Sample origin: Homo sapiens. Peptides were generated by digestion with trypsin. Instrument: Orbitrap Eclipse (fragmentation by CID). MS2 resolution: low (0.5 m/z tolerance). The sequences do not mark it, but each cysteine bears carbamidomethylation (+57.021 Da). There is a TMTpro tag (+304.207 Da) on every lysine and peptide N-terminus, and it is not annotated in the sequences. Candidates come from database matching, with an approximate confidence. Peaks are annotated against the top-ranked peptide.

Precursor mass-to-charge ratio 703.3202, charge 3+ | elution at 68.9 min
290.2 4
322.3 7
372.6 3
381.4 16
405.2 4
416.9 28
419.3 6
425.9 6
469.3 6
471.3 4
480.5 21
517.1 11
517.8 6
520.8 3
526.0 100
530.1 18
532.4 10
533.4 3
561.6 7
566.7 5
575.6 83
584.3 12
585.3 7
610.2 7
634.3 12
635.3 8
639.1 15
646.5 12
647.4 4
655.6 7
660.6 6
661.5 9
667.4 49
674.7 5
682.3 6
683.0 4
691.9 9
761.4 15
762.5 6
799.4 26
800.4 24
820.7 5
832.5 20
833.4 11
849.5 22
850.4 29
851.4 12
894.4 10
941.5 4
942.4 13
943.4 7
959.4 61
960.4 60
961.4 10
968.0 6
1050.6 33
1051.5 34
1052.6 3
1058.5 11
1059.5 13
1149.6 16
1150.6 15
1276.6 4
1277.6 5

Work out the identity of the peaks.
* 322.3 = y2
* 469.3 = y3
* 584.3 = y4
* 799.4 = y6
* 959.4 = y7
* 480.5 = y7++
* 1058.5 = y8
* 530.1 = y8++
* 1276.6 = y9
* 639.1 = y9++
* 419.3 = b1
* 532.4 = b2
* 761.4 = b4
* 381.4 = b4++
* 832.5 = b5
* 416.9 = b5++
* 1050.6 = b6
* 526.0 = b6++
* 1149.6 = b7
* 575.6 = b7++
* 655.6 = b8++
* 894.4 = b12++
* 941.5 = y7-H2O
* 942.4 = y7-NH3
* 471.3 = y7-H2O++
* 520.8 = y8-H2O++
* 646.5 = b3 or b8-H2O++
* 533.4 = b2 isotope
* 762.5 = b4 isotope
* 833.4 = b5 isotope
* 943.4 = y7-NH3 isotope

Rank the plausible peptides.
#1 NINDAW(diox)VCTNDM(ox)FR - 0.90

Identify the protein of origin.
Nuclear transport factor 2 (NUTF2, P61970), residues 107 to 120.